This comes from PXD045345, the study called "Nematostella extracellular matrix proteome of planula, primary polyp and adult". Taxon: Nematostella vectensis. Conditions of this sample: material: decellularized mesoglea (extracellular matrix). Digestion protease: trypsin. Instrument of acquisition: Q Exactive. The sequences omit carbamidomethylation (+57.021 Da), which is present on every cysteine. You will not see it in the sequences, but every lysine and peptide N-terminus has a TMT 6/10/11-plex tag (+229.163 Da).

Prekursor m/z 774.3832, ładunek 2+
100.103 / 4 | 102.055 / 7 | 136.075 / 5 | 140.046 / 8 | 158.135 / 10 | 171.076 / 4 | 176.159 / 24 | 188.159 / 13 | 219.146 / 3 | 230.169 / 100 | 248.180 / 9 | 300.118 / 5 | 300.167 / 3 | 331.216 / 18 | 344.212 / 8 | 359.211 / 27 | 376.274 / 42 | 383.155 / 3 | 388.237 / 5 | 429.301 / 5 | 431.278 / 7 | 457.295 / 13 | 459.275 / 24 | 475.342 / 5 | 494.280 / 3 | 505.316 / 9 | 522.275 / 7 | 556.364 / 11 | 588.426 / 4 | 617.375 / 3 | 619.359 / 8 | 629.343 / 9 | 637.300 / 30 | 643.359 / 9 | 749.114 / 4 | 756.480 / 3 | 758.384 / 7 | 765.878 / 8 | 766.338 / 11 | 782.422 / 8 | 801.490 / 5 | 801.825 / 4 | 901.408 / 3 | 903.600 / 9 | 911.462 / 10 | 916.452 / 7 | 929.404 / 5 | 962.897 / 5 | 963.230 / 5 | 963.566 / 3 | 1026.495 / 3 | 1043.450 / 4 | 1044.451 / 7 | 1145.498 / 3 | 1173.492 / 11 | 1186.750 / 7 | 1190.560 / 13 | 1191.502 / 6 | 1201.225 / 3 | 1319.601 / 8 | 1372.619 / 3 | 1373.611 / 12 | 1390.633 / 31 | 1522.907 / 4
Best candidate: EYDEYNEK 0.99
Intensity explained: 46% | Backbone bonds with an ion: 7 of 7 | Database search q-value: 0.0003 | Species: Nematostella vectensis | Neutral mass: 1546.752 Da
Fragment assignments: 376.27 = y1; 505.32 = y2; 619.36 = y3; 782.42 = y4; 911.46 = y5; 1026.50 = y6; 359.21 = b1; 522.28 = b2; 637.30 = b3; 766.34 = b4; 929.40 = b5; 1043.45 = b6; 331.22 = a1; 494.28 = a2; 901.41 = a5; 102.06 = imm E; 136.08 = imm Y; 230.17 = whole tag